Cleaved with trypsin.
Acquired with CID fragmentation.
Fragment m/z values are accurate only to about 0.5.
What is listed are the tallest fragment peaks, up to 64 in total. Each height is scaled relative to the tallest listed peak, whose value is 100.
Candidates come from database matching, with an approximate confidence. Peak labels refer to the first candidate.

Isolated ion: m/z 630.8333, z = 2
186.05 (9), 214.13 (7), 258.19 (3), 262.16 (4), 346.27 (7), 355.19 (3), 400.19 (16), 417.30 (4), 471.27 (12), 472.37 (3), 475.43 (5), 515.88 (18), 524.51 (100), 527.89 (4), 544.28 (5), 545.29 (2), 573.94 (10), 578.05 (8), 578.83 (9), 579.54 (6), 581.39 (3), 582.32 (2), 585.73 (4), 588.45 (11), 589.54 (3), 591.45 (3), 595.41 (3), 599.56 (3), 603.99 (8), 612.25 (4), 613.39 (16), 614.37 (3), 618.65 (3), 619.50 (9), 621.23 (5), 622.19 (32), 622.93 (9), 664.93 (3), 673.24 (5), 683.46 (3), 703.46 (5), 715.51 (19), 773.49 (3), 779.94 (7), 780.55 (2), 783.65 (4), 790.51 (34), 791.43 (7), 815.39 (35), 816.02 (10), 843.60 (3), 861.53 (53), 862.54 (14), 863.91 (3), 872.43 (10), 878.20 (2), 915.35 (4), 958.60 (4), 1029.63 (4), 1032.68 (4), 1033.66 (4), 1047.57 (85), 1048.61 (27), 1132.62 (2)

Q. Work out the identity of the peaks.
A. a2 at 186.05, b2 at 214.13, y2-NH3 at 258.19, y3 at 346.27, b3 at 400.19, b4 at 471.27, b4 13C at 472.37, y4 at 475.43, y9^2+ at 524.51, y10^2+ at 573.94, y5 at 588.45, y5 13C at 589.54, precursor-H2O^2+ at 622.19, b6 at 673.24, y6 at 703.46, y7-NH3 at 773.49, y7 at 790.51, y7 13C at 791.43, y8 at 861.53, y8 13C at 862.54, b8 at 915.35, y9-H2O at 1029.63, y9 at 1047.57, y9 13C at 1048.61

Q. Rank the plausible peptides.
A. NVWASDIEAKK
ID confidence: 99%

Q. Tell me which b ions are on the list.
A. b2, b3, b4, b6 and b8.

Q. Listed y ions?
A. y3, y4, y5, y6, y7, y8, y9 and y10.